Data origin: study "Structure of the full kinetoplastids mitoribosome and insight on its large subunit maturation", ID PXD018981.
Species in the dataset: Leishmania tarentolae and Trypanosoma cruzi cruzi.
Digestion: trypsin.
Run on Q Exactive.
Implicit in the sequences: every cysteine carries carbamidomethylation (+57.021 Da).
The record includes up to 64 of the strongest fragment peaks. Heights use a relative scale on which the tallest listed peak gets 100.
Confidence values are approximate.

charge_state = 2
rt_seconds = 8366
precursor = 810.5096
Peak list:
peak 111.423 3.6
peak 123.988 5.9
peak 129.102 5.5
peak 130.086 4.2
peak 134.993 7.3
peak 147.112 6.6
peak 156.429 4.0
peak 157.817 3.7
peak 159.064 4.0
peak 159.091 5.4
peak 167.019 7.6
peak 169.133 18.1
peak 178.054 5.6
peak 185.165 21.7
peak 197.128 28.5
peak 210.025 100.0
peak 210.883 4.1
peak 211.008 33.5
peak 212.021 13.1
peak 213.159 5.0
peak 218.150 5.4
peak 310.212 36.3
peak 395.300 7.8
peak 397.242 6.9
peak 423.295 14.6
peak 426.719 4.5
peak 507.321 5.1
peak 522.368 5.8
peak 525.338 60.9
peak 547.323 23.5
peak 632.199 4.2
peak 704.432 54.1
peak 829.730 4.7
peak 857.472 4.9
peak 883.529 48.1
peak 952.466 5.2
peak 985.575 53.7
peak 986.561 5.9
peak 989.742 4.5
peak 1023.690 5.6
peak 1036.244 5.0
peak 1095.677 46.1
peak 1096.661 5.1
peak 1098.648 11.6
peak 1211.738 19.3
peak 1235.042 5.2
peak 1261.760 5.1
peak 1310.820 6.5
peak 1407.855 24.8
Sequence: LVPVLLPLLDPPIAK with a sodium ion in place of a proton (+21.982 Da) (unlocalised)
Match confidence: probable
Observed mass: 1619.005 Da
What each peak is: 129.102 -> y1-H2O | 130.086 -> y1-NH3 | 147.112 -> y1 | 169.133 -> internal VP-CO | 185.165 -> a2 | 197.128 -> internal VP | 213.159 -> b2 | 218.150 -> y2 | 310.212 -> b3 | 423.295 -> internal PVLL | 522.368 -> b5 | 525.338 -> y5 | 704.432 -> y13++ | 985.575 -> y9 | 1095.677 -> b10 | 1098.648 -> y10 | 1211.738 -> y11 | 1310.820 -> y12 | 1407.855 -> y13